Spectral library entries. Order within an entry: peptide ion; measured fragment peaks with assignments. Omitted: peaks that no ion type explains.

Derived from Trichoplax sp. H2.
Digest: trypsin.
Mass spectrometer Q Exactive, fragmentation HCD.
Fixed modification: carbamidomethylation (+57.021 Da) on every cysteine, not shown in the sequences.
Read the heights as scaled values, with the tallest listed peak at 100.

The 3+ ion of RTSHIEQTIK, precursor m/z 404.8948
84.045 11 immonium E-18
84.081 53 immonium K-17
86.097 100 immonium L/I
101.071 7 immonium Q
102.055 3 immonium E
110.071 23 immonium H
129.102 56 y1-18
130.086 37 y1-17
147.113 39 y1
241.627 15 b4^2
260.196 3 y2
298.167 3 b5^2
345.188 8 b3
362.688 9 b6^2
399.221 2 prec-17^3
426.721 17 b7^2
468.236 11 b8-18^2
477.244 9 b8^2
482.246 26 b4
520.274 10 y9-17^2
595.326 2 b5
618.343 9 y5
724.366 4 b6
731.424 4 y6
Posterior probability: 0.99

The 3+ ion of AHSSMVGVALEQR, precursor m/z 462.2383
72.081 100 immonium V
84.045 6 immonium E-18
86.097 43 immonium L/I
102.055 3 immonium E
104.053 3 immonium M
110.071 6 immonium H
112.087 2 immonium R-17
157.133 11 internal-AL-28
158.092 2 y1-17
175.119 13 y1
185.128 2 internal-AL
209.103 6 b2
296.133 1 b3
303.177 13 y2
432.219 18 y3
514.208 5 b5
545.303 10 y4
616.340 16 y5
670.297 8 b7
Posterior probability: 0.99